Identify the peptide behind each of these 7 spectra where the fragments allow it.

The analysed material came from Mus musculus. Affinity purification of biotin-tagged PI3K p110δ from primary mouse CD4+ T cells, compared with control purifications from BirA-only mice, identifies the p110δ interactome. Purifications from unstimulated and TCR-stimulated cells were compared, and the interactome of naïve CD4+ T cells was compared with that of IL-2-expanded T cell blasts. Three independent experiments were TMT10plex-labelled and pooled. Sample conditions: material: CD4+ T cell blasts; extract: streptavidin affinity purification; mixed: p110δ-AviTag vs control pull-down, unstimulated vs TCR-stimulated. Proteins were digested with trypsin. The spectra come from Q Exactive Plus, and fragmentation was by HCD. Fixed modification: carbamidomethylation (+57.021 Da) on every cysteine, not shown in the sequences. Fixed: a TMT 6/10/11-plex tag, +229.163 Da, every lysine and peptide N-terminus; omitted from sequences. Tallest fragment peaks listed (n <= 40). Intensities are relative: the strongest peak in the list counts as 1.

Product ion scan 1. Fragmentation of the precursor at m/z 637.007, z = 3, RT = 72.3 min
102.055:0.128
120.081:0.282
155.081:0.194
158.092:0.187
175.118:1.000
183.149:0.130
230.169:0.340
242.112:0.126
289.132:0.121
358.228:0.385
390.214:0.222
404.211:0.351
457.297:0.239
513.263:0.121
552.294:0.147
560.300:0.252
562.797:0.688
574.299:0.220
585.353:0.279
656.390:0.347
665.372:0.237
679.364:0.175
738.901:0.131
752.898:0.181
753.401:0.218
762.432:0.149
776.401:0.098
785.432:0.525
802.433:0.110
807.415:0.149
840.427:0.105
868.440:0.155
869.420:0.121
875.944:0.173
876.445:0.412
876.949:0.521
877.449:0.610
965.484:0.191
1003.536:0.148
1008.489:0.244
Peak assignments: none
Sequence: unidentified
Measured neutral mass: 1907.999 Da

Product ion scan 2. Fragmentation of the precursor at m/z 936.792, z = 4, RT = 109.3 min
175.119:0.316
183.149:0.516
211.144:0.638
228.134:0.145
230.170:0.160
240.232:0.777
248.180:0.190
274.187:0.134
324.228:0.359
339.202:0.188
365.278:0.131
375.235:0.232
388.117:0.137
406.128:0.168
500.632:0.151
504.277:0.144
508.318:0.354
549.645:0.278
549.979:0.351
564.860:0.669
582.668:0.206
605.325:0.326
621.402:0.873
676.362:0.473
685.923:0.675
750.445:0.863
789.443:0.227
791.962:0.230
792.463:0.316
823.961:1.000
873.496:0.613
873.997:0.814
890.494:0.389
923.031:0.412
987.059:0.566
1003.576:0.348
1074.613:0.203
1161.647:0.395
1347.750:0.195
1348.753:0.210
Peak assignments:
  175.12 y1
  183.15 PL-CO internal
  211.14 PL internal
  228.13 NI internal
  230.17 whole tag
  274.19 y2
  324.23 PLL internal
  339.20 QPL internal
  375.24 y3
  388.12 EEM[+15.9949]-H2O internal
  406.13 EEM[+15.9949] internal
  504.28 y4
  508.32 b6^2
  564.86 b7^2
  605.33 y5
  621.40 b8^2
  676.36 y6
  685.92 b9^2
  750.45 b10^2
  789.44 y7
  823.96 b11^2
  873.50 b12^2
  874.00 b12^2 M+1
  890.49 y8
  923.03 b13^2
  987.06 b14^2
  1003.58 y9
  1074.61 y10
  1161.65 y11
  1347.75 y13
  1348.75 y13 M+1
Sequence: KGGISNILEEM[+15.9949]VVQPLLVSVSALTLATETVR at M+2
Estimated confidence: 99%
Other contenders: none found
Modifications: oxidation on M11
Measured neutral mass: 3743.139 Da (M+2 peak)

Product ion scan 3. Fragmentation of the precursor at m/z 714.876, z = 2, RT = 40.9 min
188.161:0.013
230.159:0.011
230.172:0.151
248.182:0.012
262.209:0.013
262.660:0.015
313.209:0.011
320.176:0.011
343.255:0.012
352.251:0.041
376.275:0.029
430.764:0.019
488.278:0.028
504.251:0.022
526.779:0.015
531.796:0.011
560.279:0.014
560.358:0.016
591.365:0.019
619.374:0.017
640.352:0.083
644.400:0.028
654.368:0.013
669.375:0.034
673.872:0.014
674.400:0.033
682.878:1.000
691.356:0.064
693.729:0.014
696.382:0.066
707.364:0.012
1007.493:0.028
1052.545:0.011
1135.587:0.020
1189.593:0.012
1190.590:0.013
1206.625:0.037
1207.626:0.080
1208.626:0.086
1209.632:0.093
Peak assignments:
  376.28 y1
  526.78 y7^2
  560.36 y3
  674.40 y4
  682.88 parent-CH4SO^2
  691.36 b4-CH4SO
  1052.55 y7
Sequence: M[+15.9949]QLDNPSK plus a sodium ion in place of a proton (+21.982 Da), site not determined
Estimated confidence: 40%
Other contenders: none found
Measured neutral mass: 1427.737 Da

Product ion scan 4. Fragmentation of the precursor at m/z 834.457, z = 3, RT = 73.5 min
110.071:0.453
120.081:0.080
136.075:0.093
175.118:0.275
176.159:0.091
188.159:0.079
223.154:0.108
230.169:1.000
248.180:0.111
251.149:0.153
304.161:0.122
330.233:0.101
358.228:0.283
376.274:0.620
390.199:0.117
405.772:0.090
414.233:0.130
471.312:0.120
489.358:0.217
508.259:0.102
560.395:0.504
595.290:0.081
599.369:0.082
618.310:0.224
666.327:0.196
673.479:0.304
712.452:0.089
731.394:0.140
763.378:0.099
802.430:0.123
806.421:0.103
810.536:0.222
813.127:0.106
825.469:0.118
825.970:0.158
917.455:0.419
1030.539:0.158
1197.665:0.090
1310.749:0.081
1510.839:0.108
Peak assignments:
  110.07 imm. H
  223.15 HL-CO internal
  230.17 whole tag
  251.15 HL internal
  376.27 y1
  390.20 b1
  405.77 y5^2
  489.36 y2
  560.40 y3
  618.31 b3
  673.48 y4
  731.39 b4
  802.43 b5
  810.54 y5
  917.46 b6
  1030.54 b7
Sequence: CVELADLM[+15.9949]TQNAVHLAIK at M+1
Estimated confidence: 95%
Other contenders: none found
Modifications: oxidation on M8
Measured neutral mass: 2500.349 Da (M+1 peak)

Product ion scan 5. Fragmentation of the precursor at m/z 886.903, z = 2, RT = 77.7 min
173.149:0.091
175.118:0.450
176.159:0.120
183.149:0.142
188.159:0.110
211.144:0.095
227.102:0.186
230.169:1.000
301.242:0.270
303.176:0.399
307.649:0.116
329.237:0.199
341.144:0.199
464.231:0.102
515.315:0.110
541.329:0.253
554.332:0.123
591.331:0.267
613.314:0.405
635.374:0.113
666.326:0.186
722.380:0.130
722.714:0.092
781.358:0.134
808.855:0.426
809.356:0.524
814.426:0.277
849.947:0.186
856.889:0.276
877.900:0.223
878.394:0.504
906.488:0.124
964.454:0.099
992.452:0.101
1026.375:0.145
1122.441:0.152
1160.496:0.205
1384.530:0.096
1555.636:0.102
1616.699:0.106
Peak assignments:
  175.12 y1
  230.17 whole tag
  301.24 a1
  303.18 y3
  329.24 b1
  613.31 b3
  781.36 y6
  877.90 parent-H2O^2
  878.39 parent-NH3^2
  964.45 a6
  992.45 b6
  1160.50 y9
Sequence: VFDYSEYWEGAR and a sodium ion in place of a proton (+21.982 Da), position not fixed by the fragments
Estimated confidence: 40%
Other contenders: none found
Measured neutral mass: 1771.791 Da

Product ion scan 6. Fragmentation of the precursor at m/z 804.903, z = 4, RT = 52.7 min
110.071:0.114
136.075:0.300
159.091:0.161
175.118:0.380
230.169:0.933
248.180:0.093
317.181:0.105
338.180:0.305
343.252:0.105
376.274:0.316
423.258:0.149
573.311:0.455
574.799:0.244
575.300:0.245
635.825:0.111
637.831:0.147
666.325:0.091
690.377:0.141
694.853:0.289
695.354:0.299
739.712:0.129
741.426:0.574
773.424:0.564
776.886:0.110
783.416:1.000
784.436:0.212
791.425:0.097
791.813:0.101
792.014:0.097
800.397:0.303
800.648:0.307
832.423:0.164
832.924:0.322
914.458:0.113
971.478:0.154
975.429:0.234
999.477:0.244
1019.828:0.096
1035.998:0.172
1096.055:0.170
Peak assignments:
  136.08 imm. Y
  159.09 imm. W
  175.12 y1
  230.17 whole tag
  423.26 b3^2
  573.31 b6^2
  637.83 b7^2
  695.35 b8^2
  739.71 b16^3
  776.89 b9^2
  800.40 parent-NH3^4
  800.65 parent-NH3^4 M+1
  832.42 y15^2
  832.92 y15^2 M+1
  971.48 y17^2
  999.48 y8
  1036.00 y18^2
Sequence: EKEANDEN[+0.9840]YGPGPSLRPPNVACWR at M+1
Estimated confidence: 70%
Other contenders: EKEANDENYGPGPSLRPPNVACWR at M+2 [15%]
Deamidation and a 13C precursor both add about 1 Da.
Measured neutral mass: 3215.583 Da (M+1 peak)

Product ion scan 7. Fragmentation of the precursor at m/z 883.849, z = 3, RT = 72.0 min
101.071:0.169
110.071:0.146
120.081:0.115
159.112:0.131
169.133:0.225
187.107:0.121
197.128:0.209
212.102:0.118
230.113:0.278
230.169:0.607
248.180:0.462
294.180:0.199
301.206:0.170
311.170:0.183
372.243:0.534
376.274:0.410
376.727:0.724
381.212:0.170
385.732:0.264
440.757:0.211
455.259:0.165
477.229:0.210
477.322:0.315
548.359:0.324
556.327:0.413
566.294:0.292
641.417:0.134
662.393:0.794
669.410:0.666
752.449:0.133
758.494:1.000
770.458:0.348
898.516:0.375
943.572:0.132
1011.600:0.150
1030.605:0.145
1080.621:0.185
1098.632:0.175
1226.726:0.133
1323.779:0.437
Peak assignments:
  101.07 imm. Q
  159.11 SV-CO internal
  169.13 PV-CO internal
  187.11 SV internal
  197.13 PV internal
  212.10 TQ-H2O internal
  230.11 TQ internal
  230.17 whole tag
  294.18 PPV internal
  301.21 b1
  372.24 b2
  376.27 y1
  381.21 PPVS internal
  477.32 y2
  548.36 y3
  556.33 b4
  566.29 PPVSGQ internal
  641.42 a5
  662.39 y11^2
  669.41 b5
  752.45 b6-H2O
  758.49 y5
  770.46 b6
  898.52 b7
  943.57 y7
  1011.60 b8
  1030.61 y8
  1080.62 b9-H2O
  1098.63 b9
  1226.73 y10
  1323.78 y11
Sequence: AAPSLTQLSVQPPVSGQPLATK at M+1
Estimated confidence: 98%
Other contenders: none found
Modifications: only the fixed ones
Measured neutral mass: 2648.525 Da (M+1 peak)